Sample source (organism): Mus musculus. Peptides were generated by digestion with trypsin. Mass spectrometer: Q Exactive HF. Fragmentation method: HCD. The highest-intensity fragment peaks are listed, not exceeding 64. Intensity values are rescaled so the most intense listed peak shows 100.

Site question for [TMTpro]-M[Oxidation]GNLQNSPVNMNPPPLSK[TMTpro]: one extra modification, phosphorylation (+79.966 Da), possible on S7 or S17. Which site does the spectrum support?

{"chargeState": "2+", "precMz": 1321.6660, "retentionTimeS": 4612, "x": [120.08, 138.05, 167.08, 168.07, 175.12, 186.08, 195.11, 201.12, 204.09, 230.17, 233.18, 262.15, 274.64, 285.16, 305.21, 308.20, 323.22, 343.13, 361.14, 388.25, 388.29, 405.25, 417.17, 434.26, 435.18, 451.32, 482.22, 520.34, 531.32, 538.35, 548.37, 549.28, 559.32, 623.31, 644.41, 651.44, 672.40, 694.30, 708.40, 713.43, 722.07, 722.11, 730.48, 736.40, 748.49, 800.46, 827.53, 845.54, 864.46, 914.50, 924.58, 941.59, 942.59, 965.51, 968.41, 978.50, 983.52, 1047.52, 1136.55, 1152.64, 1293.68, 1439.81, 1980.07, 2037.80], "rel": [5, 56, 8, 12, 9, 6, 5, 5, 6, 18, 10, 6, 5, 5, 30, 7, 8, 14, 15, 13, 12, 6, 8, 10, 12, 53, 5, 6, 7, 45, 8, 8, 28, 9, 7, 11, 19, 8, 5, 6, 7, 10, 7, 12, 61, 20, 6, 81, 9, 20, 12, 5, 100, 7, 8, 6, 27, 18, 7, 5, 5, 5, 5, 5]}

Modification site S7, peptide [TMTpro]-M[Oxidation]GNLQNS[Phospho]PVNMNPPPLSK[TMTpro]. S7, not S17, is consistent with y4 at 748.49, y5 at 845.54 and y6 at 942.59.

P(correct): 99%
Assignments:
942.59  y6
845.54  y5
748.49  y4
451.32  y1
538.35  y2
305.21  cleaved tag
559.32  b3-CH4SO
914.50  b6-CH4SO
800.46  b5-CH4SO
672.40  b4-CH4SO
1047.52  b7-H3PO4
736.40  b4
924.58  y6-H2O
651.44  y3
623.31  b3
864.46  b5
730.48  y4-H2O
308.20  PPL internal
520.34  y2-H2O
405.25  PPPL internal
978.50  b6
827.53  y5-H2O
195.11  PP internal
285.16  GNL internal
201.12  LS internal
708.40  a4